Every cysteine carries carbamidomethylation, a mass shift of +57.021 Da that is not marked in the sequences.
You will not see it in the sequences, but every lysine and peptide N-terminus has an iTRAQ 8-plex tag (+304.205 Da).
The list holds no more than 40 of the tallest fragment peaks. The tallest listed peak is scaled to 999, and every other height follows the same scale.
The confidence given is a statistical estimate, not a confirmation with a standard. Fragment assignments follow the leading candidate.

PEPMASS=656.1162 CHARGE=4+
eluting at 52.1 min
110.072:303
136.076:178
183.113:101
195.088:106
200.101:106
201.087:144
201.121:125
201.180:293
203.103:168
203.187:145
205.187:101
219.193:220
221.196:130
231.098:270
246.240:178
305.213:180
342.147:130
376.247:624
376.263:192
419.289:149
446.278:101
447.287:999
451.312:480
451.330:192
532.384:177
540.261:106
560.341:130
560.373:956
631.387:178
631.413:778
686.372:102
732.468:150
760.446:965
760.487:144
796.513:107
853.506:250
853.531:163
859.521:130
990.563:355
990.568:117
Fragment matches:
451.312  y1+
853.506  y5+
990.568  y6+
376.247  b1+
447.287  b2+
560.373  b3+
631.413  b4+
760.446  b5+
859.521  b6+
419.289  a2+
532.384  a3+
183.113  VT-H2O internal
195.088  HG internal
200.101  AQ internal
201.087  AE internal
201.121  VT internal
203.103  TE-CO internal
231.098  TE internal
110.072  Imm-H
305.213  intact tag
Hits:
1) AALAEVTEMVAQLHGTMIK (confidence 0.99)
Modified residues: only the fixed ones | Elemental formula: C101[13C]14H197N29[15N]2O33S2 | Theoretical neutral mass: 2620.4542 Da | Precursor error: -7.0 ppm | Matched intensity: 68% | Taxon: Felis catus | Measured neutral mass: 2620.436 Da | Residues whose order the peaks leave open: T7-L13, G15-I18

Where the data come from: Material from Felis catus was analysed. The sample was digested using trypsin. Which instrument? TripleTOF 5600.